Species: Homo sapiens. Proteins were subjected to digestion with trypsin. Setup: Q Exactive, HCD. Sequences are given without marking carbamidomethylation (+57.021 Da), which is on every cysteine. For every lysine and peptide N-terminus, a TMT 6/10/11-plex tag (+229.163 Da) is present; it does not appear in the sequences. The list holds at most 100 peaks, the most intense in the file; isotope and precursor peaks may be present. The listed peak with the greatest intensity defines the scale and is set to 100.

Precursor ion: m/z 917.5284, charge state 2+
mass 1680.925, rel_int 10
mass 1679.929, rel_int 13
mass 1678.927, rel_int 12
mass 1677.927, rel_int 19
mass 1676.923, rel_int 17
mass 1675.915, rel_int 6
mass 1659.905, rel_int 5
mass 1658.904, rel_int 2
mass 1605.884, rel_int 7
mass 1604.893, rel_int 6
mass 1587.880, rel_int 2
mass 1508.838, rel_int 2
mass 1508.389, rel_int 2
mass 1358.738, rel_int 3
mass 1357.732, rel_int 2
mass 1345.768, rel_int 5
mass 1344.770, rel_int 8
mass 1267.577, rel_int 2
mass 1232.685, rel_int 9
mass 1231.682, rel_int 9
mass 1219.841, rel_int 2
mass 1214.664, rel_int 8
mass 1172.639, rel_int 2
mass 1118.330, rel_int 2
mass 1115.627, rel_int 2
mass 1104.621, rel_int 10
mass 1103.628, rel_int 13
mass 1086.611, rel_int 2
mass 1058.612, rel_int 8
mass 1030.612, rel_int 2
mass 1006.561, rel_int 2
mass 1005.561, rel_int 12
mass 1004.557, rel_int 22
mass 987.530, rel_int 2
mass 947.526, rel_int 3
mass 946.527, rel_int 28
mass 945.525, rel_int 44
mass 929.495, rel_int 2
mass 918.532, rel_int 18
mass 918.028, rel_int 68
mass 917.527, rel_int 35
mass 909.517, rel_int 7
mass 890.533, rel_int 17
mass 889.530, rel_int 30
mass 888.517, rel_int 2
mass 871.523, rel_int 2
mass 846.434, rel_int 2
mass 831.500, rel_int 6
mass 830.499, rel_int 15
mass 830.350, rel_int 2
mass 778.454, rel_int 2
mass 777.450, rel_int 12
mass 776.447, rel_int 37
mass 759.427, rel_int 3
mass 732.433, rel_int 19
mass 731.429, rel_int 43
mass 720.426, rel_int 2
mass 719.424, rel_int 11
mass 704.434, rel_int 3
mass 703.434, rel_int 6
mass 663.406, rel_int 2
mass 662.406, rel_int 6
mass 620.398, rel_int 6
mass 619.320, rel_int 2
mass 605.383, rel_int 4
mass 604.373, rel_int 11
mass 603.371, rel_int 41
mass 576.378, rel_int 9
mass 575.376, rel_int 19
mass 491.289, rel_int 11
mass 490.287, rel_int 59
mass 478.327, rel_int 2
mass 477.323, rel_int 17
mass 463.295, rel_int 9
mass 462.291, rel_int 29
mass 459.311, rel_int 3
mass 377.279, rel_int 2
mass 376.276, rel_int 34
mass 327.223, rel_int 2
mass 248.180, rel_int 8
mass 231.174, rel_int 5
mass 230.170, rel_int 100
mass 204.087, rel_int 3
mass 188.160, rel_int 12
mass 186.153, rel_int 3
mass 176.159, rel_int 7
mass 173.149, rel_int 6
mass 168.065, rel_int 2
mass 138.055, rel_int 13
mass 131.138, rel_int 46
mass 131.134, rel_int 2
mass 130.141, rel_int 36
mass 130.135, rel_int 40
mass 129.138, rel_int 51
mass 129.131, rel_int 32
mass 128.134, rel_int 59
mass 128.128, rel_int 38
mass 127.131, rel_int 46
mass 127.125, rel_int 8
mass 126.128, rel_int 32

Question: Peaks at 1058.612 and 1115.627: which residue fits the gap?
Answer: Peak-to-peak difference 57.015; matches glycine (G), residue mass 57.021.

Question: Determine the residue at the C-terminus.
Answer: K = lysine.

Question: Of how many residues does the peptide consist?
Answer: Peptide length = 13 residues.

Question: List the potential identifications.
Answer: PYIQVDIGGGQTK (0.99)

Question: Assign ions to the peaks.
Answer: y1+ = 376.276; y2+ = 477.323; y4+ = 662.406; y5+ = 719.424; y6+ = 776.447; y7+ = 889.530; y8+ = 1004.557; y9+ = 1103.628; y10+ = 1231.682; y11+ = 1344.770; b1+ = 327.223; b2+ = 490.287; b3+ = 603.371; b4+ = 731.429; b5+ = 830.499; b6+ = 945.525; b7+ = 1058.612; b8+ = 1115.627; b11+ = 1357.732; y2-H2O+ = 459.311; y6-NH3+ = 759.427; y7-H2O+ = 871.523; y8-NH3+ = 987.530; y10-NH3+ = 1214.664; a2+ = 462.291; a3+ = 575.376; a4+ = 703.434; a7+ = 1030.612; p++ = 917.527; tag ion = 230.170; tag reporter = 126.128; tag reporter = 127.125; tag reporter = 127.131; tag reporter = 128.128; tag reporter = 128.134; tag reporter = 129.131; tag reporter = 129.138; tag reporter = 130.135; tag reporter = 130.141; tag reporter = 131.134; tag reporter = 131.138; tag ion M+1 = 231.174; y1+ M+1 = 377.279; a2+ M+1 = 463.295; y2+ M+1 = 478.327; b2+ M+1 = 491.289; a3+ M+1 = 576.378; b3+ M+1 = 604.373; y4+ M+1 = 663.406; a4+ M+1 = 704.434; y5+ M+1 = 720.426; b4+ M+1 = 732.433; y6+ M+1 = 777.450; y6+ M+2 = 778.454; b5+ M+1 = 831.500; y7+ M+1 = 890.533; p++ M+1 = 918.028; p++ M+2 = 918.532; b6+ M+1 = 946.527; b6+ M+2 = 947.526; y8+ M+1 = 1005.561; y8+ M+2 = 1006.561; y10+ M+1 = 1232.685; y11+ M+1 = 1345.768; b11+ M+1 = 1358.738